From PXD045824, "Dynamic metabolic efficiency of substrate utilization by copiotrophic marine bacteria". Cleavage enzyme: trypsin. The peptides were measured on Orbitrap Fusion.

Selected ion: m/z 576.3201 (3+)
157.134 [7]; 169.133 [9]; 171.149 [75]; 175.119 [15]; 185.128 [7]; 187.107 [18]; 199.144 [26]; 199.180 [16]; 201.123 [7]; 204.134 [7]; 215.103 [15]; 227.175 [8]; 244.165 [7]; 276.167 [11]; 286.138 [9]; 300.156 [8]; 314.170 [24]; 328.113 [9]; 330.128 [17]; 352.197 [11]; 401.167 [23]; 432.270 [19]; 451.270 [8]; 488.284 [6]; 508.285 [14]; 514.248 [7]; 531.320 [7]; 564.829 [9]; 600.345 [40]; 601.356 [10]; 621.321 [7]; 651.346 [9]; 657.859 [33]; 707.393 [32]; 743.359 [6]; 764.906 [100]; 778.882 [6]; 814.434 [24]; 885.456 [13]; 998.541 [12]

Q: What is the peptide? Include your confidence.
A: VVDVDAILAAVNDRTR
Conf.: 99%

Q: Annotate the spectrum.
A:
764.906 → y14^2
171.149 → a2
600.345 → y11^2
657.859 → y12^2
707.393 → y13^2
199.144 → b2
814.434 → y15^2
314.170 → b3
401.167 → int DVDA
432.270 → y3
187.107 → int VD-CO
330.128 → int DVD
199.180 → int IL-CO
215.103 → int VD
175.119 → y1
508.285 → y9^2
885.456 → y8-NH3
998.541 → y9-NH3
276.167 → y2
286.138 → int VDA
564.829 → y10^2
300.156 → int DAI
227.175 → int IL
185.128 → int AI
157.134 → int AI-CO

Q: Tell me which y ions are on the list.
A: y1, y2, y3, y9, y10, y11, y12, y13, y14 and y15.

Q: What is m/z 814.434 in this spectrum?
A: That's y15^2 at m/z 814.434, in other words the last 15 residues (VDVDAILAAVNDRTR), charge 2+.

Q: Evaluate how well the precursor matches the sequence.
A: Compared with the calculated m/z (576.3197), the error amounts to +0.7 ppm.